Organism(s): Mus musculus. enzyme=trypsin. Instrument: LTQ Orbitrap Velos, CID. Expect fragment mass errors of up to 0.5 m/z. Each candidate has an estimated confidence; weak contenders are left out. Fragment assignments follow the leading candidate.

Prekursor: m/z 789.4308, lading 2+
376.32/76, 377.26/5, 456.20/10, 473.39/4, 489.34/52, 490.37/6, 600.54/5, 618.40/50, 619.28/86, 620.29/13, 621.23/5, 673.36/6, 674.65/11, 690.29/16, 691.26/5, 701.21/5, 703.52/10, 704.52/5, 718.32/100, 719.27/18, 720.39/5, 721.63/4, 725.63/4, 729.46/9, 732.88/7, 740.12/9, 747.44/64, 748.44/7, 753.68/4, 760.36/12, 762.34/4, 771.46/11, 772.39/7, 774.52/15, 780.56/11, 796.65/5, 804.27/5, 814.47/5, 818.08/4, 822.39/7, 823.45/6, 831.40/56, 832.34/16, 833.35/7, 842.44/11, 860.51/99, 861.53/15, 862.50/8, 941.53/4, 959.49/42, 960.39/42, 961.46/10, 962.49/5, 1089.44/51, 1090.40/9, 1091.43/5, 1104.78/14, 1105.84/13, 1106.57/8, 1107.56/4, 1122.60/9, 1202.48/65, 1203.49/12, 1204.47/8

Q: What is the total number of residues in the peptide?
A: Number of residues: 10.

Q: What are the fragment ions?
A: y1 at 376.32; y2 at 489.34; y3 at 618.40; y4 at 747.44; y5 at 860.51; y6 at 959.49; y7 at 1122.60; b3 at 456.20; b4 at 619.28; b5 at 718.32; b6 at 831.40; b8 at 1089.44; b9 at 1202.48; y4-H2O at 729.46; y5-H2O at 842.44; y6-H2O at 941.53; b5-NH3 at 701.21; b6-NH3 at 814.47; a5 at 690.29; p-H2O^2 at 780.56; y1+i at 377.26; y2+i at 490.37; b4+i at 620.29; b5+i at 719.27; y4+i at 748.44; b6+i at 832.34; y5+i at 861.53; b8+i at 1090.40; b9+i at 1203.49

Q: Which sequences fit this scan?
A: C[+125.0477]LNYVLEELK[+229.1629] 0.99

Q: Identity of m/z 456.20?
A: Ion b3 is the peak at m/z 456.20: the first 3 residues (CLN), charge 1+.

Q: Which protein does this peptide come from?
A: Proline dehydrogenase 1, mitochondrial (Prodh, Q9WU79), residues 476 to 485.